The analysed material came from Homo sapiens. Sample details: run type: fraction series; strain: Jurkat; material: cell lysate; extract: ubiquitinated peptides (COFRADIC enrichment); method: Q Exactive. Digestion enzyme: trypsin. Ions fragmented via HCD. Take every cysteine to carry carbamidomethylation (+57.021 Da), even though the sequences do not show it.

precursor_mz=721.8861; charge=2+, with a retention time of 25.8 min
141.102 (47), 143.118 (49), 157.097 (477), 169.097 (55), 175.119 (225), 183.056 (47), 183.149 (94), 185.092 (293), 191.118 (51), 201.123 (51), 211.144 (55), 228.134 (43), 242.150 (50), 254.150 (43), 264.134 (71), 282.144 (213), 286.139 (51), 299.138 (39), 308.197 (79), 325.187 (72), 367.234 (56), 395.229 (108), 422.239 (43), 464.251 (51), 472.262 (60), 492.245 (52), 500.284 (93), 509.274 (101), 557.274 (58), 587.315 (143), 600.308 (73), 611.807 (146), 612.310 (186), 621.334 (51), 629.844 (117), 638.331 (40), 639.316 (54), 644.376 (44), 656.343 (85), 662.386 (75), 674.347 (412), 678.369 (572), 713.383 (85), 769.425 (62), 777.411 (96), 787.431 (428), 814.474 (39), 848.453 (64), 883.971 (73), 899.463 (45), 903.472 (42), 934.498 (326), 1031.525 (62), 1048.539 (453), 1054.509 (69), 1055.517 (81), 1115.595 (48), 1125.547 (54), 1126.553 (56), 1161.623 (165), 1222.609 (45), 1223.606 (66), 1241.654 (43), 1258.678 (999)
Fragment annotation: 175.12 -> y1 | 500.28 -> y4 | 587.32 -> y5 | 674.35 -> y6 | 787.43 -> y7 | 934.50 -> y8 | 1048.54 -> y9 | 1161.62 -> y10 | 1258.68 -> y11 | 629.84 -> y11++ | 678.37 -> y12++ | 185.09 -> b2 | 282.14 -> b3 | 395.23 -> b4 | 509.27 -> b5 | 656.34 -> b6 | 769.43 -> b7 | 1031.53 -> y9-NH3 | 1241.65 -> y11-NH3 | 621.33 -> y11-NH3++ | 264.13 -> b3-H2O | 492.25 -> b5-NH3 | 638.33 -> b6-H2O | 639.32 -> b6-NH3 | 157.10 -> a2 | 254.15 -> a3 | 367.23 -> a4 | 183.15 -> int(PL-CO) | 201.12 -> int(LS) | 211.14 -> int(PL) | 228.13 -> int(LN) | 308.20 -> int(PPL) | 325.19 -> int(PLN) | 422.24 -> int(PPLN)
Best candidate: SPPLNFLSSPVQ[Deamidated]R, 0.99
Molecular formula: C65H103N17O20; Error: +0.8 ppm; Intensity explained: 76%; Bond coverage: 10 of 12; Protein: Exportin-4 (XPO4, Q9C0E2); Position in protein: 737-749; Protein's organism: Homo sapiens; Precursor neutral mass: 1441.758 Da; Order not shown by the fragments: P10-Q12